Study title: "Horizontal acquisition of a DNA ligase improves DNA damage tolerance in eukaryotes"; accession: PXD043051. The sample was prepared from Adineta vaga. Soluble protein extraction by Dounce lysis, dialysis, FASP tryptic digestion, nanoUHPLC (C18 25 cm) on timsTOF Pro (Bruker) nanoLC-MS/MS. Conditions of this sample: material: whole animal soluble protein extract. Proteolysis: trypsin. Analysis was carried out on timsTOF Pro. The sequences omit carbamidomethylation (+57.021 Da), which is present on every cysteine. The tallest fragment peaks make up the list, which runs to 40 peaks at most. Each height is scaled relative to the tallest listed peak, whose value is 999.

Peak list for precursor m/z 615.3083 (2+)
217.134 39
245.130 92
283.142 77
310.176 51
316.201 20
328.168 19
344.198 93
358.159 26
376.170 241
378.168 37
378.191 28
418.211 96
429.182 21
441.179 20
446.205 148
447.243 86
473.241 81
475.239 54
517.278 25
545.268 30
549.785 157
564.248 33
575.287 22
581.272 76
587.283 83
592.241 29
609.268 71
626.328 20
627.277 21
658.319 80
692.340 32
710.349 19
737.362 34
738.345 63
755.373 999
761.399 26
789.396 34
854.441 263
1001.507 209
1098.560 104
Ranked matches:
#1 MPFVPANYYK (confidence 99%)
Molecular formula: C60H84N12O14S | Mass error: +5.7 ppm | Explained intensity: 84% | Bond coverage: 8 of 9
Ions assigned:
internal PF-CO: 217.134
internal PF: 245.130
internal PAN: 283.142
y2: 310.176
internal PFV: 344.198
b3-H2O: 358.159
b3: 376.170
y6++: 378.191
internal NYY: 441.179
internal PANY: 446.205
a4: 447.243
y3: 473.241
b4: 475.239
y9++: 549.785
y4: 587.283
internal PANYY: 609.268
internal PFVPAN: 626.328
y5: 658.319
y6-NH3: 738.345
y6: 755.373
y7: 854.441
y8: 1001.507
y9: 1098.560